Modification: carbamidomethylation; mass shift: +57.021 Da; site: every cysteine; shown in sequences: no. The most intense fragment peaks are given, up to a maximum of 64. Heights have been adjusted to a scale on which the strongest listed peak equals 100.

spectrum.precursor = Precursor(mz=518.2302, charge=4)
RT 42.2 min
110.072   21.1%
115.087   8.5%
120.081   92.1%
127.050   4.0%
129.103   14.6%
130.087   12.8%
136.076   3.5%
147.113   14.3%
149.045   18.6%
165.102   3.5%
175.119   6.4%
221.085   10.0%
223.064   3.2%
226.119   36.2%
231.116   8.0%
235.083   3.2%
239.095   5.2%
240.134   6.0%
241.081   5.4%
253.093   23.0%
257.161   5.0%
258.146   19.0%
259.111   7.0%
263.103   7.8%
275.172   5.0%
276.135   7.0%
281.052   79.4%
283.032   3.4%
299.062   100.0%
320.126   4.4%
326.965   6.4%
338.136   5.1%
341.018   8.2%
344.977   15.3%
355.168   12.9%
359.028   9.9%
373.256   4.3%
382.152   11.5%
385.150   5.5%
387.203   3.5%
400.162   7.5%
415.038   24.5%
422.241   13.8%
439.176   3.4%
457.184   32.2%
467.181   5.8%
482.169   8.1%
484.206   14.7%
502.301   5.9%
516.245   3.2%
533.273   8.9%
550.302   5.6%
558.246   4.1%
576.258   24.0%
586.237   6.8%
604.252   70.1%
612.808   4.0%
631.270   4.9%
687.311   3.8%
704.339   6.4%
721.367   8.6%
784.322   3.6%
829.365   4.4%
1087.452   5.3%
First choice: HDFGFPQEEFDGNQFQK, probability 99%
Formula: C94H124N24O30; Calculated mass: 2068.8915 Da; Error: +0.1 ppm; Intensity explained: 55%; Bonds covered: 11 of 16; Neutral mass: 2068.892 Da; Order not shown by the fragments: H1-D2, P6-Q7, F10-D11, G12-N13
Assigned peaks:
120.081	imm(F)
604.252	b5
226.119	int. PQ
457.184	b4
576.258	a5
253.093	b2
110.072	imm(H)
258.146	y2-NH3
484.206	int. PQEE
129.103	y1-H2O
147.113	y1
422.241	y3
130.087	y1-NH3
382.152	b3-H2O
533.273	y4-NH3
721.367	y6
263.103	int. DF
400.162	b3
276.135	int. QF
586.237	b5-H2O
704.339	y6-NH3
550.302	y4
1087.452	b9
257.161	y2-H2O
275.172	y2
631.270	int. PQEEF
320.126	int. DFG
829.365	b7
127.050	b2++
439.176	b4-H2O
235.083	b2-H2O

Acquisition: The analysed material came from Homo sapiens. Proteins were digested with trypsin. Which fragmentation method? HCD.